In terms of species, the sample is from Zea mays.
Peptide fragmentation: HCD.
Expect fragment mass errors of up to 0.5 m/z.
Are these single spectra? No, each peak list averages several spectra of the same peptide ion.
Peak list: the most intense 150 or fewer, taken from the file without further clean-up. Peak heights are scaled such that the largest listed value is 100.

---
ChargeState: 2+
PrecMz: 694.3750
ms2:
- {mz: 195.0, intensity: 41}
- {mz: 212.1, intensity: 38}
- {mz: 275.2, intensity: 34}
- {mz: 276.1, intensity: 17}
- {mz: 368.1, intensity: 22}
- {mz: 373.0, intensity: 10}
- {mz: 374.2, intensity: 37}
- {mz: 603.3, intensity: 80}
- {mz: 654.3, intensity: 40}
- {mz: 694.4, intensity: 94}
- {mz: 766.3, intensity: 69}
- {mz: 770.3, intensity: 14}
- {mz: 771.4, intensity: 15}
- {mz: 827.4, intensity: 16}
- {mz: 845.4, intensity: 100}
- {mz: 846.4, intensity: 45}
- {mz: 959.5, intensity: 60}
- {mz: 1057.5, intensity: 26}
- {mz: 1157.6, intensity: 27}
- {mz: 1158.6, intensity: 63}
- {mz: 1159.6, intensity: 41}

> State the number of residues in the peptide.
Length: 12 residues.

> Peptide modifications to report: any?
No reportable modification.

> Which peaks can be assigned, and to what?
y(2)+ (275.2), y(3)+ (374.2), y(5)+ (603.3), y(7)+ (845.4), y(9)+ (1057.5), y(10)+ (1158.6), y(7)-H2O+ (827.4), b(2)-H2O+ (212.1), b(6)-H2O+ (654.3), y(7)+ M+1 (846.4), y(10)+ M+1 (1159.6)

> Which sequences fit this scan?
QTTVIEINDVQK (prob. 0.99)